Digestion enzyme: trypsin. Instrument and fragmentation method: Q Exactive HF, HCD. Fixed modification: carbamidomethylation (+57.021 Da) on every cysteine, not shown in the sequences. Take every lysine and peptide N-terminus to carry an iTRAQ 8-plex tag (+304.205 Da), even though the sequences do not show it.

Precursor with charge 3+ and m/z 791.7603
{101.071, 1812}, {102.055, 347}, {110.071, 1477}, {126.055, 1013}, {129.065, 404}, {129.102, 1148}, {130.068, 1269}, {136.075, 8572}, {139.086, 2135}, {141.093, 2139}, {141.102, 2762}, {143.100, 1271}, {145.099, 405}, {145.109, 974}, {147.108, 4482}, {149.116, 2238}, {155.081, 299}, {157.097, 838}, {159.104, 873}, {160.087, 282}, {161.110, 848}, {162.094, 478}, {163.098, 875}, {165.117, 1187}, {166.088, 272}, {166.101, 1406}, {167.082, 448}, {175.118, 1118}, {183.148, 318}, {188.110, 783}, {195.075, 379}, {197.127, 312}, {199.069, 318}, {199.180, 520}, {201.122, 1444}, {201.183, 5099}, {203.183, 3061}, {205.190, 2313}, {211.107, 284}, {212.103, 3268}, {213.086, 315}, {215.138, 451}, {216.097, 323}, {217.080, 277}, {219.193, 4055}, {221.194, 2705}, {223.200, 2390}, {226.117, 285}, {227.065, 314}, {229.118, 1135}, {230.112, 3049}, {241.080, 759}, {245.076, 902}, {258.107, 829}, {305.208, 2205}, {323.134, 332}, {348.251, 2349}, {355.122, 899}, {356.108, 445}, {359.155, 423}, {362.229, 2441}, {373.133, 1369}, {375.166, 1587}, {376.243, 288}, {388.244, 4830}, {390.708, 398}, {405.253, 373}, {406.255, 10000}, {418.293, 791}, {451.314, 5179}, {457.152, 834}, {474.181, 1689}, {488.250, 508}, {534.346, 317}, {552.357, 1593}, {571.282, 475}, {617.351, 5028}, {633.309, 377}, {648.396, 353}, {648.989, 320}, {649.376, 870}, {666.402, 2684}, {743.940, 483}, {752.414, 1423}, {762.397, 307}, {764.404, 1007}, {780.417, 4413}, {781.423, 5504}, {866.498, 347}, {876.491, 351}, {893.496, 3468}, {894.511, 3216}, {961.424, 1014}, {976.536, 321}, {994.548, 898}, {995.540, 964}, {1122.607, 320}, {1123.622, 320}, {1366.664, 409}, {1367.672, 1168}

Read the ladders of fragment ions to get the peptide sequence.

The precursor m/z of 791.7603 at charge 3+ translates to a neutral mass of 2372.259 Da.

The y-ion series, read from the C-terminus, with a start of 19.018 (water plus a proton):
y1 451.314: +432.296 = K(+304.21)
y2 552.357: +101.043 = T
y3 666.402: +114.045 = N
y4 781.423: +115.021 = D
y5 894.511: +113.088 = L/I
From the end of the y ladder to the whole peptide (MH+): 1478.76 = an unread stretch

b series | from N-terminus | start H+ (1.007):
b1 406.255: +405.248 = T with the terminal +304.21
b3 617.351: +211.096 = a gap that fits N + P (order open)
b4 780.417: +163.066 = Y
b5 893.496: +113.079 = L/I
b6 994.548: +101.052 = T
b7 1122.607: +128.059 = Q
b9 1366.664: +244.057 = a gap that fits D + E (order open)

Between the cleavages of b 1366.664 and y 894.511, by the precursor mass: 113.10 = L/I

These singly charged ions give only part of the sequence: T<211.096>YLTQ<244.057>LLDNTK. Mass does not tell L from I, so L stands for either.

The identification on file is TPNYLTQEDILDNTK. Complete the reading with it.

The gap of 211.096 is PN, calculated 211.096.
The gap of 244.057 is ED, calculated 244.070.
Whole peptide: calculated 2372.268 Da, measured 2372.259.

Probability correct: 99%
Fragment assignments:
101.07  Q immonium
102.06  E immonium
136.08  Y immonium
305.21  whole tag
355.12  int QED-H2O
359.16  int TQE
373.13  int QED
406.26  b1
451.31  y1
474.18  int TQED
534.35  y2-H2O
552.36  y2
617.35  b3
648.40  y3-H2O
649.38  y3-NH3
666.40  y3
752.41  a4
762.40  b4-H2O
764.40  y4-NH3
780.42  b4
781.42  y4
876.49  y5-H2O
893.50  b5
894.51  y5
976.54  b6-H2O
994.55  b6
1122.61  b7
1366.66  b9